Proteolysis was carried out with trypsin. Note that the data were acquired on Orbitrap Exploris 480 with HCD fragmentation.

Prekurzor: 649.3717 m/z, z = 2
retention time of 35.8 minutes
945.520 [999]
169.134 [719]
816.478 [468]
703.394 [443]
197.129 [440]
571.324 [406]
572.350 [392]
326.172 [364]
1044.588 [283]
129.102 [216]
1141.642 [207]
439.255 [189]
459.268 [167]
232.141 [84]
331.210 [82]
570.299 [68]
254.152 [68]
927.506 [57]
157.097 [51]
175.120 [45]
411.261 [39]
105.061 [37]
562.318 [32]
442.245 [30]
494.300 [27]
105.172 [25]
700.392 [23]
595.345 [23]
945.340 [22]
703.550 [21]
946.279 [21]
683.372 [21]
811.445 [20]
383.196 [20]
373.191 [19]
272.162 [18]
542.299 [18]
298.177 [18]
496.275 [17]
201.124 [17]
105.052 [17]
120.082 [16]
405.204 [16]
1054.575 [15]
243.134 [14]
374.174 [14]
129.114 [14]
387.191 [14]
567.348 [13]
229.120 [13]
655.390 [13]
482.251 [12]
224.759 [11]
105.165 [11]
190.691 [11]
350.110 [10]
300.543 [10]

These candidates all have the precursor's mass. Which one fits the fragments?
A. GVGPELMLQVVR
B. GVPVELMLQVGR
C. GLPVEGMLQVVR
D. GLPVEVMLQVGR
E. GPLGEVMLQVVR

B fits best. b and y ion matches: 4 for A, 14 for B, 2 for C, 8 for D and 1 for E.

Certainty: 99%
Explained peaks:
a2 129.10
imm(R) 129.11
b2 157.10
int(VP-28) 169.13
y1 175.12
int(VP) 197.13
int(VE-28) 201.12
int(VE) 229.12
y2 232.14
int(EL) 243.13
b3 254.15
int(PVE) 326.17
y3 331.21
int(MLQ) 373.19
int(ELM) 374.17
int(PVEL) 439.26
y4-17 442.25
y4 459.27
y10-18^2+ 562.32
a6 567.35
int(PVELM) 570.30
y10^2+ 571.32
y5 572.35
b6 595.35
y6 703.39
y7 816.48
y8-18 927.51
y8 945.52
y9 1044.59
y10 1141.64